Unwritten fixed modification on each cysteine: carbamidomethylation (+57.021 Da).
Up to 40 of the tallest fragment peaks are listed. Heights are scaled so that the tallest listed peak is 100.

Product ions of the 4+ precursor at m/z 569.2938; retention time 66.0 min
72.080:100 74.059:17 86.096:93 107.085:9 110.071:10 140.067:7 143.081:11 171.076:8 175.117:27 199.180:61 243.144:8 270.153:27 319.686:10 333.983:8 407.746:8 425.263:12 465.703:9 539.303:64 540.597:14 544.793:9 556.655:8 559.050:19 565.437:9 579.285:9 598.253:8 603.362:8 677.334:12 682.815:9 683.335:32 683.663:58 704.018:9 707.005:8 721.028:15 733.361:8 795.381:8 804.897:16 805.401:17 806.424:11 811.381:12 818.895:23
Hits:
1. LISTSEVILPNSENTVGGHLR + a potassium ion in place of a proton (+37.956 Da) (site open)	40%
Fragment ions:
72.080 100 imm V
74.059 17 imm T
86.096 93 imm L/I
107.085 9 none
110.071 10 imm H
140.067 7 none
143.081 11 none
171.076 8 none
175.117 27 y1
199.180 61 a2
243.144 8 none
270.153 27 y5++
319.686 10 y6++
333.983 8 none
407.746 8 none
425.263 12 y3
465.703 9 none
539.303 64 y5
540.597 14 none
544.793 9 none
556.655 8 none
559.050 19 none
565.437 9 none
579.285 9 none
598.253 8 none
603.362 8 none
677.334 12 none
682.815 9 none
683.335 32 y19+++
683.663 58 none
704.018 9 none
707.005 8 none
721.028 15 y20+++
733.361 8 none
795.381 8 none
804.897 16 none
805.401 17 none
806.424 11 none
811.381 12 none
818.895 23 none

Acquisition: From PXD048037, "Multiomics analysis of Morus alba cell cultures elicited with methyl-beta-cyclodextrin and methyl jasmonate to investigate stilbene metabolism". The sample was obtained from Morus alba. Experimental condition: material: suspension culture cells; extract: total protein, phenol extraction, tryptic digest. Proteolysis was carried out with trypsin. The mass spectrometer used was 6550 iFunnel Q-TOF LC/MS, with CID as the fragmentation method.